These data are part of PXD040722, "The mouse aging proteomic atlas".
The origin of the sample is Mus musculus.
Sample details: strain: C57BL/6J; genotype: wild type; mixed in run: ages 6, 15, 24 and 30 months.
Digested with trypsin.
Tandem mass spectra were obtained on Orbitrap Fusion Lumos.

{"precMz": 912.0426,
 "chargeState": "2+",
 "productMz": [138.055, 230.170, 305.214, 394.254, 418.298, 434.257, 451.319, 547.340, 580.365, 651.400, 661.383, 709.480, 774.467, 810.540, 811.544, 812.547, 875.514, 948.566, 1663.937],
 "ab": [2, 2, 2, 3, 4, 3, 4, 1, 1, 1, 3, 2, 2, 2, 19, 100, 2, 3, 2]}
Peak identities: y1 at 451.319; y2 at 580.365; y3 at 651.400; y6 at 948.566; b1 at 434.257; b2 at 547.340; b3 at 661.383; b4 at 774.467; b5 at 875.514; tag ion at 305.214
Rank 1: [+304.2071]-EINITPSLAEK[+304.2071], very likely, 90%
Modified residues: a TMTpro tag on the N-terminus and a TMTpro tag on K11; Elemental formula: C69[13C]14H141N15[15N]4O25; Monoisotopic mass: 1822.0697 Da; Precursor error: +0.5 ppm; Share of listed intensity explained: 15%; From protein: Structural maintenance of chromosomes flexible hinge domain-containing protein 1 (Smchd1, Q6P5D8); Protein positions: 1081-1091; Observed mass: 1822.071 Da; Order taken from the database: P6-L8